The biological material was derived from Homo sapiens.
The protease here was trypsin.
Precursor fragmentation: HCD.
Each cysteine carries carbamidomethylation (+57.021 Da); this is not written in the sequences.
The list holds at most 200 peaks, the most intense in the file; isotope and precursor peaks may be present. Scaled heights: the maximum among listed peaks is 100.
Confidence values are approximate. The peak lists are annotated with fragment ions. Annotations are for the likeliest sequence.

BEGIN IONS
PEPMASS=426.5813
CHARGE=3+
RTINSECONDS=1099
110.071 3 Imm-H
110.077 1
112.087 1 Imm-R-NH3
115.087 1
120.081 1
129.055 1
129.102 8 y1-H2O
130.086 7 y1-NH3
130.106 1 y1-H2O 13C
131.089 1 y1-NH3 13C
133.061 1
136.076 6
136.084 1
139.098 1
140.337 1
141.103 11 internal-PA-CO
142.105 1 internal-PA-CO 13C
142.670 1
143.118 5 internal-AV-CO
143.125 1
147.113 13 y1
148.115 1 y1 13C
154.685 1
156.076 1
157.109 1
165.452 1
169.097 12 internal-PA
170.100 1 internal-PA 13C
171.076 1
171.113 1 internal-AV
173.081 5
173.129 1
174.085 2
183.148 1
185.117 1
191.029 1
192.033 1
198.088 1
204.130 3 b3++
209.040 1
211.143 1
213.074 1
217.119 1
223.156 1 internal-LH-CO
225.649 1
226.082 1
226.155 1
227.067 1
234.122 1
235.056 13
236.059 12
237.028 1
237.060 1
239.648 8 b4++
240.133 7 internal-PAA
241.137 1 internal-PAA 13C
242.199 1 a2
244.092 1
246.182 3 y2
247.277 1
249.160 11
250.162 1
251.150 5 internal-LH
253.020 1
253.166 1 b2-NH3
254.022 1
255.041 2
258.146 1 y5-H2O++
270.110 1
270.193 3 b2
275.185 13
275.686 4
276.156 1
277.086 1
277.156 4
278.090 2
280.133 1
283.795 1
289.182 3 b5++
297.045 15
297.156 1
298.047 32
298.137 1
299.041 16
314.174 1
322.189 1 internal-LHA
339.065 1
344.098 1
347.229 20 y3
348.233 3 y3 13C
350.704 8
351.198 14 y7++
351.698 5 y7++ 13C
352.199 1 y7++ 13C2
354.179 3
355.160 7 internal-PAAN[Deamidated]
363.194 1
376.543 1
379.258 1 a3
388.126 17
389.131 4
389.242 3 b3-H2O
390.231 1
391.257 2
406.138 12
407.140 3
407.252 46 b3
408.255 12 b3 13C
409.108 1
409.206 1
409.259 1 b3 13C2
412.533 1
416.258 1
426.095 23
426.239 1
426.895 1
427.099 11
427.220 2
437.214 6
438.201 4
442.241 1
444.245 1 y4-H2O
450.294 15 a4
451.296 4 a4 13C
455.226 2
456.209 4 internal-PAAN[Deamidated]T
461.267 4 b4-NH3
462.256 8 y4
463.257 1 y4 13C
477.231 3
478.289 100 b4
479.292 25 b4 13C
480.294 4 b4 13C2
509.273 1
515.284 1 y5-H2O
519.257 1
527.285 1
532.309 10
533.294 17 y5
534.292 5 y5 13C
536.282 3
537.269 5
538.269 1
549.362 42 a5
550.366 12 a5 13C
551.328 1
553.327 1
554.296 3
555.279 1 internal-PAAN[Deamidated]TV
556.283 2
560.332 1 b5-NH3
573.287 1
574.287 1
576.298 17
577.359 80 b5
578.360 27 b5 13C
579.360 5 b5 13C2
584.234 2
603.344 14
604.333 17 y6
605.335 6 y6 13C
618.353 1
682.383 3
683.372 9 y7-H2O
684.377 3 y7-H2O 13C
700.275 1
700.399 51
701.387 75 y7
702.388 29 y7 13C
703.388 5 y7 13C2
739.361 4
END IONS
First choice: RLHAVPAAN[Deamidated]TVK, 99%
Molecular formula: C56H96N18O16 | Calculated mass: 1276.7252 Da | Precursor mass error: -2.4 ppm | Share of listed intensity explained: 64% | Backbone bonds with an ion: 10 of 11 | Precursor neutral mass: 1276.722 Da | Residues whose order the peaks leave open: R1-L2